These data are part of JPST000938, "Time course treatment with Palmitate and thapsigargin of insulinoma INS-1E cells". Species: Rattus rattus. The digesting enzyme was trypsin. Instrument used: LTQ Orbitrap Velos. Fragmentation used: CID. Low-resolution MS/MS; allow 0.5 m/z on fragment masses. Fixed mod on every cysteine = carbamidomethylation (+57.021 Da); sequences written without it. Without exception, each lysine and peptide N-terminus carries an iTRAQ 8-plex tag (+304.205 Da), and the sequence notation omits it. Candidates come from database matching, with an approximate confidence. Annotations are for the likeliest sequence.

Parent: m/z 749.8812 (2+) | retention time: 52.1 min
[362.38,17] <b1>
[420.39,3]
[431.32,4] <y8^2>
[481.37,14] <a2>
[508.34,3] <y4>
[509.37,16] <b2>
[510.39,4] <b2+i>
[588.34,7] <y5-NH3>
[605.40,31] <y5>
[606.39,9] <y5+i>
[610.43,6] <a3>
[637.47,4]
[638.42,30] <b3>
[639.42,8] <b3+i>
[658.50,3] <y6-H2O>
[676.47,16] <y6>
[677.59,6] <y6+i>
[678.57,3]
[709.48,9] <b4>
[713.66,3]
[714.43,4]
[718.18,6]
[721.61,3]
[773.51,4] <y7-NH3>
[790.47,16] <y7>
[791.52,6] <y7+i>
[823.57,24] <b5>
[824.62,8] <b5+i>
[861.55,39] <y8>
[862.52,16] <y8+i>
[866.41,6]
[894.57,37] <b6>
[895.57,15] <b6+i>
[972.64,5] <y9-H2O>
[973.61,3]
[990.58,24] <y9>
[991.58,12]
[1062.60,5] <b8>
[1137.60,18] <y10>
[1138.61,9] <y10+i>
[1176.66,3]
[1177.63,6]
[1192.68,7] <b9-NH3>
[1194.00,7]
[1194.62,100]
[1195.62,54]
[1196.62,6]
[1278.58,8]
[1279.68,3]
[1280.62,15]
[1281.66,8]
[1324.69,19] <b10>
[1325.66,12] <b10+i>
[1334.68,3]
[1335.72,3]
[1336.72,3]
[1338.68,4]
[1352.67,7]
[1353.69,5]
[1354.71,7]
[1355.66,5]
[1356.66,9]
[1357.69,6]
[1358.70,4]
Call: GFEANAPAFDR (confidence 0.99)
Modifications: only the fixed ones
Chemical formula: C60[13C]7H99N18[15N]O20
Calculated monoisotopic mass: 1497.7519 Da
Mass error: -2.7 ppm
Explained intensity: 59%
Protein: Synaptojanin-1 (Synj1, Q62910)
Protein positions: 274-284
Residues the ladder does not order: F9-D10